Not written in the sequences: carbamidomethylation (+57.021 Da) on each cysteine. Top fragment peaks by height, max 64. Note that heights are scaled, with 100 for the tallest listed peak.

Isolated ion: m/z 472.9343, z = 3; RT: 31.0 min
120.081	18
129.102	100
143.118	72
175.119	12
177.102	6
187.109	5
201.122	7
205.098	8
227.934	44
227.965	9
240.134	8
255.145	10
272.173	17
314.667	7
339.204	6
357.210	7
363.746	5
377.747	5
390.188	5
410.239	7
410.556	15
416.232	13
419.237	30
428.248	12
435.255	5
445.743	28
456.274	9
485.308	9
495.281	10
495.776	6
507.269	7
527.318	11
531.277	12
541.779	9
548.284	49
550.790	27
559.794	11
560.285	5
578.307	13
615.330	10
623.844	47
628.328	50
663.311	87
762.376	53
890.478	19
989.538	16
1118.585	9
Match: GLKEVKVDEFPR
Match confidence: almost certain
PTMs: none | Elemental formula: C64H105N17O19 | Theoretical neutral mass: 1415.7773 Da | Precursor mass error: +2.7 ppm | Share of listed intensity explained: 63%
Ions assigned: 663.311 (y5); 143.118 (a2); 762.376 (y6); 548.284 (y4); 623.844 (y10(2+)); 419.237 (y3); 445.743 (y7(2+)); 550.790 (y9-H2O(2+)); 890.478 (y7); 120.081 (imm. F); 272.173 (y2); 989.538 (y8); 416.232 (y10(3+)); 428.248 (b4); 175.119 (y1); 527.318 (b5); 559.794 (y9(2+)); 495.281 (y8(2+)); 615.330 (y10-NH3(2+)); 255.145 (y2-NH3); 485.308 (int KEVK); 1118.585 (y9); 410.239 (b4-H2O); 435.255 (b8(2+)); 377.747 (b7(2+))

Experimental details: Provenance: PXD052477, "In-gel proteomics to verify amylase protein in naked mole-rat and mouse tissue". Species in the dataset: Mus musculus and Heterocephalus glaber. Sample details: extract: in-gel tryptic digest. Protease for the digest: trypsin. Mass spectrometer Orbitrap Exploris 480, fragmentation HCD.